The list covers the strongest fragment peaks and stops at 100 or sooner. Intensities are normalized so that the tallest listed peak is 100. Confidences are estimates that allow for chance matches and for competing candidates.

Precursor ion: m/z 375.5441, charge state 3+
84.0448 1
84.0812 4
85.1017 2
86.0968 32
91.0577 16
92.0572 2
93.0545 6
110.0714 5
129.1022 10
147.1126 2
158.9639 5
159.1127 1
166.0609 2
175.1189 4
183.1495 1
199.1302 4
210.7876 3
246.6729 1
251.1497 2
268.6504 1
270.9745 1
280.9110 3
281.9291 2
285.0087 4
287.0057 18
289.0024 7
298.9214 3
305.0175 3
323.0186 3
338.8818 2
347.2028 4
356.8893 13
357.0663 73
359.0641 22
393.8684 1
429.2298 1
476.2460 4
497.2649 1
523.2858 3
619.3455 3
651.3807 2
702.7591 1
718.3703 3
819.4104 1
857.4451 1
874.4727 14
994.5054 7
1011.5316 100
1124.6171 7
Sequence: IHRLEEATR - 99%
Mass error: +0.6 ppm
Explained intensity: 45%
Bond coverage: 6 of 8
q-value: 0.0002
Observed mass: 1123.610 Da
Peak identities: 84.0448 (imm. E-H2O), 86.0968 (imm. L/I), 110.0714 (imm. H), 175.1189 (y1), 251.1497 (b2), 347.2028 (y3), 429.2298 (y7-NH3++), 476.2460 (y4), 497.2649 (y8-H2O++), 718.3703 (y6), 857.4451 (y7-NH3), 874.4727 (y7), 994.5054 (y8-NH3), 1011.5316 (y8), 1124.6171 (prec)

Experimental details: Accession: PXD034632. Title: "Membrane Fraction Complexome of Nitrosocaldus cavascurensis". Sampled organism(s): Candidatus Nitrosocaldus cavascurensis. The sample: material: cell membrane fraction; medium: freshwater medium with 1 mM ammonium chloride and 1 mM pyruvate; setting: bioreactor batch culture at 68 °C, pH 7.0; extract: n-dodecyl-beta-D-maltoside solubilized membrane proteins, blue-native PAGE gel bands. Protease used: trypsin. Data were collected on Q Exactive HF. Fragments with a clear isotope pattern were recalculated as singly charged ions.